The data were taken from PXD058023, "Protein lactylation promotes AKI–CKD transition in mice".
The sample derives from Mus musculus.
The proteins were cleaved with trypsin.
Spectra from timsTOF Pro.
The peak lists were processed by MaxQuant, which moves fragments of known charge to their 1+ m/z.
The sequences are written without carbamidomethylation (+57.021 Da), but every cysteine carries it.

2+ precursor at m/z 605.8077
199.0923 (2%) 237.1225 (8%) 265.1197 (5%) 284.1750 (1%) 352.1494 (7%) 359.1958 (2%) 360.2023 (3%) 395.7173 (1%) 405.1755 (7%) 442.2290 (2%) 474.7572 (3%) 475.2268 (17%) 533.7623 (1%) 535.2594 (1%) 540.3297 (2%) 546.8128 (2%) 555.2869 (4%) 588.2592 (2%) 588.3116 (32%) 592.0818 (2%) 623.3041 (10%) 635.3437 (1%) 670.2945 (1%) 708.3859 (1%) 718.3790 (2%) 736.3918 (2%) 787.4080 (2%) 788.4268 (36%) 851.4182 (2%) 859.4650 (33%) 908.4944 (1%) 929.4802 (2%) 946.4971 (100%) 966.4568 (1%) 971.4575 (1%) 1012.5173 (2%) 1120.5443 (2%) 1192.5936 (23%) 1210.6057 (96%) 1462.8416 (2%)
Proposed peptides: {"TYSAK[+72.0211]LDNAR": "90%"}
Modified residues: lactylation on K5
Calculated monoisotopic mass: 1209.5990 Da
Error: +1.6 ppm
Matched intensity: 87%
From protein: Prelamin-A/C (Lmna, P48678)
Residues: 266-275
Species: Mus musculus
Residues the ladder does not order: N8-R10
What each peak is: [(360.2023, "y3"), (475.2268, "y4"), (588.3116, "y5"), (788.4268, "y6"), (859.4650, "y7"), (946.4971, "y8"), (555.2869, "y9(2+)"), (265.1197, "b2"), (352.1494, "b3"), (623.3041, "b5"), (736.3918, "b6"), (851.4182, "b7"), (929.4802, "y8-17"), (405.1755, "b4-18"), (718.3790, "b6-18"), (237.1225, "a2"), (1210.6057, "precursor"), (359.1958, "internal SAK[+72.0211]")]